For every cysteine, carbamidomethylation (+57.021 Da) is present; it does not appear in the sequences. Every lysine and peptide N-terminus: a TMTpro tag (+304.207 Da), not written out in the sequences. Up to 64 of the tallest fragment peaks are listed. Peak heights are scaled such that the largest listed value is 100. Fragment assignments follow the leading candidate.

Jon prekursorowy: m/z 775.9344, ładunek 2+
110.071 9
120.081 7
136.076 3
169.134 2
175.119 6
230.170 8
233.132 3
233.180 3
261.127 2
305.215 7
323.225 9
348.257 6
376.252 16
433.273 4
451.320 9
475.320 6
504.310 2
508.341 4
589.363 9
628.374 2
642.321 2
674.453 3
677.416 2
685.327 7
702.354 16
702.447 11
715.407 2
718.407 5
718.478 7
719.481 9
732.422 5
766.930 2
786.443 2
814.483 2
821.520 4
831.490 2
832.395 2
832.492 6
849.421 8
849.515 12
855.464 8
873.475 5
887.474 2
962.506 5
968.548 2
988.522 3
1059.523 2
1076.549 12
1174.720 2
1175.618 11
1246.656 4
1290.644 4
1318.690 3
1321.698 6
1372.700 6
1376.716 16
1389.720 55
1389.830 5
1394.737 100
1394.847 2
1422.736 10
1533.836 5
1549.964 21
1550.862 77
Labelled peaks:
- y1, 175.119
- y7, 702.354
- y8, 849.421
- y9, 962.506
- y10, 1076.549
- y11, 1175.618
- b1, 376.252
- b2, 475.320
- b3, 589.363
- b4, 702.447
- b5, 849.515
- y7-NH3, 685.327
- y8-NH3, 832.395
- y10-NH3, 1059.523
- b5-NH3, 832.492
- a1, 348.257
- a4, 674.453
- a5, 821.520
- p-H2O++, 766.930
- p, 1550.862
- imm(F), 120.081
- whole tag, 305.215
Top candidate: AVNLFPAGTNSR, confident, 99%
Matched intensity: 40%
Bonds covered: 6 of 11
Measured neutral mass: 1549.854 Da
Order not fixed by the main ion series: P6-S11

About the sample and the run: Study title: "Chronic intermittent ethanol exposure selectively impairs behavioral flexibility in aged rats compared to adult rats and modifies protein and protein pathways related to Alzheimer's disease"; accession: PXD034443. Sample origin: Rattus norvegicus. The sample: material: hippocampus; time: young adult (8 weeks old at start); tmt mix: ethanol gavage and water gavage rats; fraction: 14. Digestion enzyme: trypsin. Which instrument? Q Exactive HF.